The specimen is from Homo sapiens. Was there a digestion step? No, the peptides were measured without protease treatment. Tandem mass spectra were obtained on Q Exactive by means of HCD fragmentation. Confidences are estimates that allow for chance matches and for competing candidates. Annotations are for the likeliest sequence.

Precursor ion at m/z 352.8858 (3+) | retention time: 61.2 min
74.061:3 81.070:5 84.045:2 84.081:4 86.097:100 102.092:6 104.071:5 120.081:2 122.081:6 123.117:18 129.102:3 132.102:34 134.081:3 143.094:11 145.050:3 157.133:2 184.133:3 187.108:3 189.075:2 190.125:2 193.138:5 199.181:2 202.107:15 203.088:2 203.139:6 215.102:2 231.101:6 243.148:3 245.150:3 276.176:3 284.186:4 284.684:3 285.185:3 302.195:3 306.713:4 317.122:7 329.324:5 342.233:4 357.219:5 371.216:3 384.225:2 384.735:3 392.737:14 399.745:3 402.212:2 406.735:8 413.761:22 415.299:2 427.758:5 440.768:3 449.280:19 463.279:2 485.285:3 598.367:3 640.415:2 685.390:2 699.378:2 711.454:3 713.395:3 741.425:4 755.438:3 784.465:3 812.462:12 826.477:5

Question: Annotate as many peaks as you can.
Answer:
84.045,E-H2O immonium
84.081,K-NH3 immonium
86.097,L/I immonium
132.102,y1
187.108,a2
203.139,y2
215.102,b2
371.216,b6++
427.758,b7++
463.279,b8++
741.425,b6

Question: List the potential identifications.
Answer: VDKRELIAL - 95%

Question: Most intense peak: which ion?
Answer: For m/z 86.097, the assignment is L/I immonium: the immonium ion of leucine or isoleucine.

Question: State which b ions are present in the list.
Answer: b2, b6, b7 and b8.

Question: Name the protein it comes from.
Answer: Activating signal cointegrator 1 complex subunit 3 (ASCC3, Q8N3C0), residues 2122 to 2130.

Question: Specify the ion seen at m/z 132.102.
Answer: For m/z 132.102, the assignment is y1: the last residue (L), charge 1+.